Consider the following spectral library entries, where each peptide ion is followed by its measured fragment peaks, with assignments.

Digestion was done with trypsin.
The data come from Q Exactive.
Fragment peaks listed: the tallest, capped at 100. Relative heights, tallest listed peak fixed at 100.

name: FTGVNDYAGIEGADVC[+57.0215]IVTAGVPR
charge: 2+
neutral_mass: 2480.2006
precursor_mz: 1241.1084
m_z: [1443.729,1613.835,1314.689,1684.870,272.172,600.349,1186.624,972.532,1071.605,428.264,1847.933,1556.808,699.418,1257.671,377.221,1962.961,499.302,617.261,1425.707,634.287,616.279,2076.998,288.136,752.328,306.145,780.332,249.124,779.342,1849.928,405.213,850.383,487.217,812.501,1167.530,393.143,175.119,833.366,210.025,519.257,868.389,1038.494,2078.971,925.394,386.169,1223.554,255.146,1427.681,1063.306,908.402,851.358,762.311,502.235,378.219,464.175]
rel: [100,94,66,56,43,33,26,26,24,21,20,20,20,16,15,14,14,13,13,13,12,12,12,9,8,8,5,5,5,4,4,4,4,4,4,4,4,4,4,4,4,3,3,3,3,3,3,3,3,3,3,3,3,3]
ion: ["y14","y16","y13","y17","y2","y6","y11","y9","y10","y4","y18","y15","y7","y12","a4","y19","y5","b6-NH3","y14-H2O","b6","b6-H2O","y20","b3-H2O",null,"b3","b7-NH3","b2","b7-H2O",null,"b4","b8-H2O",null,"y8","b11","internal NDY","y1",null,null,"b5","b8","b10",null,"b9","internal GVND",null,"y2-NH3",null,null,null,"b8-NH3",null,"b5-NH3",null,null]
How sure: confident, 99%

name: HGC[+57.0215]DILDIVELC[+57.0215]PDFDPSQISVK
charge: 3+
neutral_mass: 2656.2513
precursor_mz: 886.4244
m_z: [1232.619,758.441,924.426,1152.539,811.343,1023.495,1265.621,616.812,512.252,462.717,1392.645,229.119,1425.648,873.469,475.184,333.214,1020.543,583.230,213.088,696.315,697.329,696.828,855.544,856.532,1135.568,1154.524,1193.729,1076.543,223.108,576.776,406.176,210.025,900.420,787.334,896.435,1068.513,185.092,752.393,1136.555,446.300,313.152,635.217,864.871,1086.513,993.980,373.120,360.157,1147.552,226.118,228.135,1016.956,213.159,1505.759,274.122,311.208,1237.629,197.129,339.203,470.148,221.129,249.124,215.139,530.307,907.423,201.123,1124.525,1334.670,225.124,1506.728,1006.496,1016.458,946.883,906.420,185.166,1394.666,403.163,342.203,987.448,844.944,687.818,1375.627,244.165,962.513,1025.483,1214.611,457.233,594.334,882.358,988.997,1049.549,793.337,765.345,880.000,243.134,703.876,555.233,661.395,768.481,263.102,595.232]
rel: [100,65,63,59,57,32,28,28,22,21,19,18,18,16,15,14,13,12,11,11,11,10,10,10,9,9,9,9,8,7,7,7,7,7,6,6,6,6,6,6,6,6,5,5,5,5,5,5,5,5,4,4,4,3,3,3,3,3,3,3,3,2,2,2,2,2,2,2,2,2,2,2,2,2,2,2,2,2,2,2,2,2,2,2,2,2,2,2,2,2,2,2,2,2,2,2,2,2,2,2]
ion: ["y11","y7","b8","b10","b7","b9","b11","y11(2+)","b9(2+)","b8(2+)","y12","internal DI","b12","y8","internal PDFD","y3","y9","b5","internal PD","b6","y12(2+) 13C","y12(2+)",null,null,"y10","b20-NH3(2+)",null,null,null,"b10(2+)","b7(2+)",null,null,null,"a8",null,"internal PS",null,null,"y4","internal PSQ",null,null,null,null,"internal C[+57.0215]PD","internal PDF",null,null,null,null,"internal IV",null,"internal LC[+57.0215]",null,"a11",null,null,"b4",null,null,"y4-NH3(2+)",null,"b8-H2O 13C","internal IS",null,null,"internal EL-H2O",null,null,null,null,"b8-H2O","internal IV-CO",null,"internal ELC[+57.0215]","internal DIL",null,null,"y12-H2O(2+)","y12-NH3",null,null,null,"y11-H2O","internal DILD",null,null,null,null,"b7-H2O",null,null,"internal EL",null,"a5","y6",null,"internal DF",null]
How sure: confident, 99%

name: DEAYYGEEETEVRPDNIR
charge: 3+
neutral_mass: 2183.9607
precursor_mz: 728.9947
m_z: [853.908,772.376,245.078,935.439,316.116,307.957,217.083,210.027,970.953,402.249,307.995,679.846,325.968,679.346,207.114,743.866,479.182,178.053,175.119,181.061,772.505,301.189,550.303,605.810,605.313,235.109,1072.590,614.820,615.335,326.003,434.159,400.255,426.015,278.932,289.985,199.073,176.022]
rel: [100,76,65,47,47,38,26,25,20,18,14,12,11,10,8,8,8,8,4,4,4,4,3,3,3,3,3,3,3,3,3,2,2,2,2,2,2]
ion: ["y14(2+)","y13(2+)","b2","y15(2+)","b3",null,"a2",null,"y16(2+)","y3",null,"y11(2+) 13C",null,"y11(2+)","internal AY-CO","y12(2+)","b4",null,"y1",null,null,null,"y9(2+)","y10-H2O(2+)",null,"internal AY",null,"y10(2+)",null,null,null,null,null,null,null,null,null]
How sure: confident, 99%

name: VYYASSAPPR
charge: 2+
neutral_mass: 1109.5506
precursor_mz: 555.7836
m_z: [136.076,848.433,235.145,210.026,685.369,614.329,263.141,391.895,129.103,268.000,249.989,595.211,369.226,175.120,92.018,147.114,352.200,527.297,178.055,212.023,213.015,334.518,86.098,314.044,346.502,281.028,85.012,207.114,882.372,176.021,84.082,435.923,440.266,96.837,453.933,112.088,345.502,235.110,338.983,297.104,307.052,325.133,236.044,218.151,319.200,426.202,299.140,407.210,307.123,192.016,415.713,383.011,115.976,323.974,398.171,251.984,279.988,272.173,546.764,101.072,85.102,461.025,130.087,210.044,327.138,134.294]
rel: [100,91,88,83,58,56,56,41,35,32,29,29,29,23,21,21,21,20,20,18,17,17,16,15,15,15,14,13,13,13,11,8,8,7,7,7,7,7,7,7,6,6,6,6,6,6,6,6,5,5,5,5,5,5,5,5,5,5,5,5,5,4,4,4,4,4]
ion: ["Imm-Y","y8","a2",null,"y7","y6","b2",null,null,null,null,null,"y3","y1",null,null,"y3-NH3","y5",null,null,null,null,null,null,null,null,null,"internal YA-CO",null,null,null,null,"y4",null,null,"Imm-R-NH3",null,"internal YA",null,null,null,null,null,null,null,"b3","internal YY-CO",null,null,null,"y8-H2O(2+)",null,null,null,"internal YYA",null,null,"y2",null,null,null,null,null,null,"internal YY",null]
How sure: confident, 99%